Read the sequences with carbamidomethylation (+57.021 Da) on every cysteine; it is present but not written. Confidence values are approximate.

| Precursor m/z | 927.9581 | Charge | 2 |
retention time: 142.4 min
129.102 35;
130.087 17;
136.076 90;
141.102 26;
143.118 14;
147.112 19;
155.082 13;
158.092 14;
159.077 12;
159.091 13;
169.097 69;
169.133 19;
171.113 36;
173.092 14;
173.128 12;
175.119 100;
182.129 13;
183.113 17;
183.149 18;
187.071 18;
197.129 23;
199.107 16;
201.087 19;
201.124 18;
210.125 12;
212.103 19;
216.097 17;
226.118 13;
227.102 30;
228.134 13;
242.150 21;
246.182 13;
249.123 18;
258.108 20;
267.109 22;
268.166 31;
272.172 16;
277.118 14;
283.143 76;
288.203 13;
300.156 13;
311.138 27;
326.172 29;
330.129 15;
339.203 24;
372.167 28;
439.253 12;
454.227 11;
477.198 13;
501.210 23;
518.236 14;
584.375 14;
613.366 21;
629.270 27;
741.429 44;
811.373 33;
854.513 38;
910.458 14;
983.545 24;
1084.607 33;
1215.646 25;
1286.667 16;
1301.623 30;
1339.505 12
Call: YFEEAMTELGAPEVLR
Confidence: 0.99
Not ruled out: none close
Modified residues: none; Monoisotopic mass: 1853.8870 Da; Bond coverage: 10 of 15; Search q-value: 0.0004; Taxon: Chlamydomonas reinhardtii; Precursor neutral mass: 1853.902 Da; Order taken from the database: Y1-F2, G10-A11, P12-V14
Peak annotations: imm. Y 136.076, y1-17 158.092, y1 175.119, int GAP 226.118, int LGA 242.150, a2 283.143, y2 288.203, int ELG 300.156, b2 311.138, int PEV 326.172, int EEA 330.129, int LGAP 339.203, int PEVL 439.253, int FEEA 477.198, y5 613.366, y7 741.429, y8 854.513, y9 983.545, y10 1084.607, y11 1215.646, y12 1286.667

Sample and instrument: Origin (species): Chlamydomonas reinhardtii. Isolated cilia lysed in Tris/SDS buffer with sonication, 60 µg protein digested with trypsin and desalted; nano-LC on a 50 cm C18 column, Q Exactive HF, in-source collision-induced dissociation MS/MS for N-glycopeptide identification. Sample details: strain: M32; genotype: wild type; material: isolated cilia. Digestion: trypsin. Instrument: Q Exactive HF (fragmentation by HCD).